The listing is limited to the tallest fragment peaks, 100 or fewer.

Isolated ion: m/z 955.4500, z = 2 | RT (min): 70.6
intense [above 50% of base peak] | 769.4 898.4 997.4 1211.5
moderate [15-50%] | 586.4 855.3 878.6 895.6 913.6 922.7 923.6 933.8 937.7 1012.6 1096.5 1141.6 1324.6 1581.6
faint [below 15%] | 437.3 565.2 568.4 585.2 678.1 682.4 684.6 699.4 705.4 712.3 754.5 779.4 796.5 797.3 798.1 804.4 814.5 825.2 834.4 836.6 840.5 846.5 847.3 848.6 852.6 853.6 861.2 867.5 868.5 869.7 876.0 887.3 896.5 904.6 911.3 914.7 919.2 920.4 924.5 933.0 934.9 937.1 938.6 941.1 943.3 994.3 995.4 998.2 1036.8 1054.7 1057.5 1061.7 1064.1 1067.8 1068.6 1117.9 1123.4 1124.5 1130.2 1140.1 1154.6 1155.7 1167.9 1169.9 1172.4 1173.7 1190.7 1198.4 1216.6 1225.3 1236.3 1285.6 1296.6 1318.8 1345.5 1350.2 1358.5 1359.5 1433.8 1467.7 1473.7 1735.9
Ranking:
  SLQNELEVVEGM[Oxidation]QFDR (very strong)
Formula: C80H128N22O30S; Calculated monoisotopic mass: 1908.8887 Da; Precursor mass error: -1.7 ppm; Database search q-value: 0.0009
Identified fragments: 898.4 -> y7, 769.4 -> y6, 997.4 -> y8, 1096.5 -> y9, 1141.6 -> b10, 913.6 -> b8, 1012.6 -> b9, 1581.6 -> y13, 895.6 -> b8-H2O, 565.2 -> y4, 814.5 -> b7, 796.5 -> b7-H2O, 1467.7 -> y12, 1735.9 -> b15, 1345.5 -> b12, 712.3 -> y5, 437.3 -> y3, 1473.7 -> b13, 914.7 -> b8 isotope

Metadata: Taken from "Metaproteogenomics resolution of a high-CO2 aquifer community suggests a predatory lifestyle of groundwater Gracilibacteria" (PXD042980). Metaproteogenomics of a high-CO2 cold-water geyser groundwater community enriched in Gracilibacteria, sampled over a 12-day time series. Groundwater was sequentially filtered onto 0.2-µm and 0.1-µm filters; metaproteomes were measured for a time series of 0.2-µm filters, pooled size fractions and a bulk 0.1-µm filter to infer Gracilibacteria lifestyle from expressed proteins. Filter protein extraction (SDS, sonication, TCA precipitation), SDS-PAGE with ten gel slices per lane, in-gel trypsin digestion; C18 nanoLC (82 min gradient) on LTQ Orbitrap Elite, CID top 20 DDA. Proteolysis: trypsin. Recorded with CID fragmentation (instrument: LTQ Orbitrap Elite). The fragment scans are low resolution (about ±0.5 m/z).